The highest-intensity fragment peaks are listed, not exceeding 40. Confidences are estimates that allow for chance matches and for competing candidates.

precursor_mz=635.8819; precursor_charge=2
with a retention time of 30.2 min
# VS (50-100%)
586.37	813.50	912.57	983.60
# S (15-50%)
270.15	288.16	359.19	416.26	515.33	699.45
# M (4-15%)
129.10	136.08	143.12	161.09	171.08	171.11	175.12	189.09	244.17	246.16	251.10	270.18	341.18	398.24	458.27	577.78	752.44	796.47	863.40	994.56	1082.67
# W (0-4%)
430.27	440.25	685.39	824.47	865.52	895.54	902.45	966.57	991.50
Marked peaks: 143.12 is internal VA-CO, 161.09 is a2, 171.08 is b2-H2O, 171.11 is internal VA, 175.12 is y1, 189.09 is b2, 246.16 is y2, 270.15 is b3-H2O, 270.18 is internal VAV, 288.16 is b3, 341.18 is b4-H2O, 359.19 is b4, 398.24 is internal AVNL, 416.26 is y4, 430.27 is a5, 440.25 is b5-H2O, 458.27 is b5, 515.33 is y5, 586.37 is y6, 685.39 is b7, 699.45 is y7, 796.47 is y8-NH3, 813.50 is y8, 895.54 is y9-NH3, 912.57 is y9, 966.57 is y10-NH3, 983.60 is y10, 1082.67 is y11
ID: STVAVNLAVGLAR, 99%
Modifications: none
Molecular formula: C55H99N17O17
Matched intensity: 90%
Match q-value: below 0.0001
Protein's organism: Nitratidesulfovibrio vulgaris
Neutral mass: 1269.749 Da

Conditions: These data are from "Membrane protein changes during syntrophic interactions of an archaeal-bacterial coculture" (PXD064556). Species listed for the study: Nitratidesulfovibrio vulgaris str. Hildenborough and Methanococcus maripaludis S2. Conditions of this sample: material: whole cells; medium: CCMA medium, anaerobic, 37 °C; time: stationary phase. Cleaved with trypsin. MS/MS on Orbitrap Exploris 480, fragmentation by HCD.